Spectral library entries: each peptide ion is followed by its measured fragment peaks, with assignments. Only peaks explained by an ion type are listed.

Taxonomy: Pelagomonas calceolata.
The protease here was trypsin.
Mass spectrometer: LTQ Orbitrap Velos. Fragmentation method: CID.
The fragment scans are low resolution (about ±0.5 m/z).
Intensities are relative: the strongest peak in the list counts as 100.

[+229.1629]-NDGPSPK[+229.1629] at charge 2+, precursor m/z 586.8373
316.28|4 a1
344.19|12 b1
376.30|6 y1
442.29|2 b2-NH3
459.27|100 b2
460.23|17 b2 isotope
473.34|43 y2
474.37|10 y2 isotope
516.34|14 b3
517.30|3 b3 isotope
560.40|7 y3
657.52|11 y4
658.47|4 y4 isotope
672.45|4 a5
682.39|3 b5-H2O
696.44|3 y5-H2O
700.42|13 b5
701.54|4 b5 isotope
714.49|81 y5
715.47|26 y5 isotope
829.56|7 y6
830.56|3 y6 isotope
Confidence in the match: 99%

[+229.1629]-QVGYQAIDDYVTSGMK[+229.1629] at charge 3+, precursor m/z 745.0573
376.25|62 y1
377.18|10 y1 isotope
438.79|17 b6++
457.26|11 b2
495.47|50 b7++
507.35|53 y2
508.31|10 y2 isotope
552.74|7 b8++
564.38|87 y3
610.58|51 b9++
651.40|36 y4
652.38|11 y4 isotope
692.11|58 b10++
752.46|35 y5
753.52|13 y5 isotope
782.90|15 b12-H2O++
792.16|100 b12++
805.48|15 b5
806.45|7 b5 isotope
835.48|8 b13++
851.52|14 y6
864.22|14 b14++
876.50|16 b6
989.59|23 b7
990.63|10 b7 isotope
1219.71|22 b9
1220.62|13 b9 isotope
1382.69|9 b10
Confidence in the match: 99%